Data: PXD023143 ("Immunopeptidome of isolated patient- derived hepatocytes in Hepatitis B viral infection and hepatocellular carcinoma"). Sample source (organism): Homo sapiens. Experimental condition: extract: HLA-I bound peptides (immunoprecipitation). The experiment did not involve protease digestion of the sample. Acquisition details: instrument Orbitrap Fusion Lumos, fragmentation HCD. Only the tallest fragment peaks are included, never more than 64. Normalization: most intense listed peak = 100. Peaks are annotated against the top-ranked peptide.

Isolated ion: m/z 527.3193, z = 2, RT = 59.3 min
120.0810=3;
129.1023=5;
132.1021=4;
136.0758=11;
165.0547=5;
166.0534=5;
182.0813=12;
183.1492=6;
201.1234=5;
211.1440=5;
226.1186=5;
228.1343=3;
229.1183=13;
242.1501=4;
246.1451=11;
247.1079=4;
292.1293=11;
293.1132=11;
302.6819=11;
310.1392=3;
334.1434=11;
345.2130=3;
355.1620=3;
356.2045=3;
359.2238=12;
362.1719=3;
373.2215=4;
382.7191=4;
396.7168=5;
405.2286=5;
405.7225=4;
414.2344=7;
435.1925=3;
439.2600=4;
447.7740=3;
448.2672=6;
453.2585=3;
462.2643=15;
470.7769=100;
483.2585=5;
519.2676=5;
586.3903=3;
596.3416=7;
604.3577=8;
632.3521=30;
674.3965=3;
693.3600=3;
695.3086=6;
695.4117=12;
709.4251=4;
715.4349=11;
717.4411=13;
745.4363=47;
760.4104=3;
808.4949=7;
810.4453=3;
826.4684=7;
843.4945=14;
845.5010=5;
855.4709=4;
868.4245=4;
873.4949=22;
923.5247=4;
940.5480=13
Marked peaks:
132.1021  y1
246.1451  y2
345.2130  y3
586.3903  y5
715.4349  y6
843.4945  y7
940.5480  y8
470.7769  y8++
211.1440  b2
596.3416  b5
709.4251  b6
808.4949  b7
228.1343  y2-H2O
229.1183  y2-NH3
826.4684  y7-NH3
923.5247  y8-NH3
462.2643  y8-NH3++
453.2585  b8-NH3++
183.1492  a2
355.1620  PQE internal
483.2585  PQEK internal
695.4117  PQEKIV internal
Sequences that fit:
- IPQEKIVNL (0.99)
PTMs: none; Chemical formula: C48H84N12O14; Theoretical neutral mass: 1052.6230 Da; Precursor error: +1.0 ppm; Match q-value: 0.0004; Protein: Cytochrome P450 1A2 (CYP1A2, P05177); Taxon: Homo sapiens; Neutral mass: 1052.624 Da